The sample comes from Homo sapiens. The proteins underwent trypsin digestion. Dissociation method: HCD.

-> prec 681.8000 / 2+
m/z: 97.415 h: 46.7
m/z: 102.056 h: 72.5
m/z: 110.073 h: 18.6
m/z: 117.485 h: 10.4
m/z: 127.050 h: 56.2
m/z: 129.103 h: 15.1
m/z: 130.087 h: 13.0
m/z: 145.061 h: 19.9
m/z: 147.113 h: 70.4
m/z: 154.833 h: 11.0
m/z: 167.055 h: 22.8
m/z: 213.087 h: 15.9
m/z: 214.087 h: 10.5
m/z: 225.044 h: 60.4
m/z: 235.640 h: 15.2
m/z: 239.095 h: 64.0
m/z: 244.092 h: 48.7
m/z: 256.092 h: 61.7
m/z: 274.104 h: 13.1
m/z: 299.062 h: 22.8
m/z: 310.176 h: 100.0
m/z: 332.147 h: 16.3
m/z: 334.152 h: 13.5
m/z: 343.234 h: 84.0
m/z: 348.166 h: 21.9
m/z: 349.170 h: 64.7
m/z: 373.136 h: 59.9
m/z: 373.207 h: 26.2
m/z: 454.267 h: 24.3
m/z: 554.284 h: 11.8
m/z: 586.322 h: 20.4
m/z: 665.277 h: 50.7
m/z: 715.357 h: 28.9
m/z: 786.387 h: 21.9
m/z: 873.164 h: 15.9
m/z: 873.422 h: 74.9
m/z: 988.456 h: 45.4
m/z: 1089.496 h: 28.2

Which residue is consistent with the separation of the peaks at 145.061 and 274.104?
That is a gap of 129.043, so it matches glutamate (E) (residue mass 129.043).

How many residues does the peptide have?
Residue count: 13.

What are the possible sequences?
{"GSETDSAQ[Deamidated]DQPVK": "probable"}

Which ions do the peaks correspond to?
mz,ion
102.056,imm E
127.050,b2-H2O
129.103,y1-H2O
130.087,y1-NH3
145.061,b2
147.113,y1
244.092,internal DQ
256.092,b3-H2O
274.104,b3
343.234,y3
373.136,internal Q[Deamidated]DQ
454.267,y4-NH3
586.322,y5
715.357,y6
786.387,y7
873.422,y8
988.456,y9
1089.496,y10

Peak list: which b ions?
b2 and b3.

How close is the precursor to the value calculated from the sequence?
Taking 681.8046 as the calculated m/z, the error equals -6.8 ppm.